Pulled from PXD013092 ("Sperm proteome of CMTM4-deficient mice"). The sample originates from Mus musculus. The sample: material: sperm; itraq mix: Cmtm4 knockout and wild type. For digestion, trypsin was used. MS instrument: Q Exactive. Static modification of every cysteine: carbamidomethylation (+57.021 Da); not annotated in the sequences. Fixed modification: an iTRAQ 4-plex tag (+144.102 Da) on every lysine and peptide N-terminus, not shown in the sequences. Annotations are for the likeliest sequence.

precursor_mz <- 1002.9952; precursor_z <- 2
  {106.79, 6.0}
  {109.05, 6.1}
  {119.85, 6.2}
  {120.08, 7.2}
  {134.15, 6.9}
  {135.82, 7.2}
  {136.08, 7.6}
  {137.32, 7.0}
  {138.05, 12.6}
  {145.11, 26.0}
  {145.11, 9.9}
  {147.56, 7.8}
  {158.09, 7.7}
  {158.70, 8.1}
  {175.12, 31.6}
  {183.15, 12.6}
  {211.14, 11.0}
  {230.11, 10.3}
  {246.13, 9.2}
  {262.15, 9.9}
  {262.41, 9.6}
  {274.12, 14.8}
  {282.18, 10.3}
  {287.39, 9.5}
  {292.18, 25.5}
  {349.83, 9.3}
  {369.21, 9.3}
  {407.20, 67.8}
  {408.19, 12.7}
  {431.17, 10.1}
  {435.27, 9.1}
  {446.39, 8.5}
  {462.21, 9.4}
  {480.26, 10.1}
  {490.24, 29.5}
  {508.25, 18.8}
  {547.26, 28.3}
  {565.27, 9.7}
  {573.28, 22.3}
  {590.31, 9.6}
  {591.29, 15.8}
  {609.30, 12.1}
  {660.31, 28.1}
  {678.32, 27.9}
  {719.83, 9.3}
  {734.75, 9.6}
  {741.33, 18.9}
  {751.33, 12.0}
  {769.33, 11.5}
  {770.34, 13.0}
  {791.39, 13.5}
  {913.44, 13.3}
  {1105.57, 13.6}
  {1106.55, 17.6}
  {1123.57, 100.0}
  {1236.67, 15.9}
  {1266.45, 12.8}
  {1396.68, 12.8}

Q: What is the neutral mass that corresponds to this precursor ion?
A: Subtract 1.00728 from the m/z and multiply the result by 2: 2003.976 Da.

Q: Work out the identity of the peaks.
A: y1 175.12, y2 262.15, y8 913.44, y10 1123.57, y11 1236.67, y12 1396.68, b1 292.18, b2 407.20, b3 508.25, b4 609.30, b5 769.33, y1-NH3 158.09, y3-NH3 408.19, y10-H2O 1105.57, y10-NH3 1106.55, y14-NH3++ 791.39, b3-H2O 490.24, b4-H2O 591.29, b5-H2O 751.33, a3 480.26, a5 741.33, internal LP-CO 183.15, internal LP 211.14, internal TQ 230.11, internal CL-CO 246.13, internal CL 274.12, internal PLA 282.18, immonium F 120.08, immonium Y 136.08, cleaved tag 145.11

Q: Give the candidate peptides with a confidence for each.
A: FDTTCLPLASTTQYSR
Probability correct: 99%
Competing matches: none